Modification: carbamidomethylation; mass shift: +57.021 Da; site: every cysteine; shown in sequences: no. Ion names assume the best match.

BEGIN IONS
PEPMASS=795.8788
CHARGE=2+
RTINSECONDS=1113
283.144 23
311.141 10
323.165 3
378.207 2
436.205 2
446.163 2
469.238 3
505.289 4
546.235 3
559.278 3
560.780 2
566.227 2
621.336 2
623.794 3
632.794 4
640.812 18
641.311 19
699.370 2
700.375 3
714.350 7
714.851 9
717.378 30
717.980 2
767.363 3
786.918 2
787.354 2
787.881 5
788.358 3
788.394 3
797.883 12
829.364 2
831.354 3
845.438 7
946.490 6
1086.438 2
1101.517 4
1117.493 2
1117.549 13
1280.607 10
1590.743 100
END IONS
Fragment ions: 283.144 -> a2, 311.141 -> b2, 469.238 -> internal-QPDK, 505.289 -> y4, 559.278 -> y10++, 640.812 -> y11++, 641.311 -> y11++ 13C, 699.370 -> y6-H2O, 714.350 -> y12++, 714.851 -> y12++ 13C, 717.378 -> y6, 787.354 -> precursor-NH3++, 845.438 -> y7, 946.490 -> y8, 1086.438 -> b9, 1117.549 -> y10, 1280.607 -> y11, 1590.743 -> precursor
Best candidate: YFYGNTQPDKTEK [almost certain]
PTMs: none
Elemental formula: C72H103N17O24
Error: +4.3 ppm
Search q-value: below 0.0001
Measured neutral mass: 1589.743 Da
Stretches of unproven order: G4-N5, P8-D9, K10-K13

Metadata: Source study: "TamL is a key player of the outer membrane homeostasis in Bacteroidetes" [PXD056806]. Sampled organism(s): Flavobacterium johnsoniae. The sample: medium: CYE medium. Protein digestion was performed with trypsin. The peptides were measured on timsTOF Pro.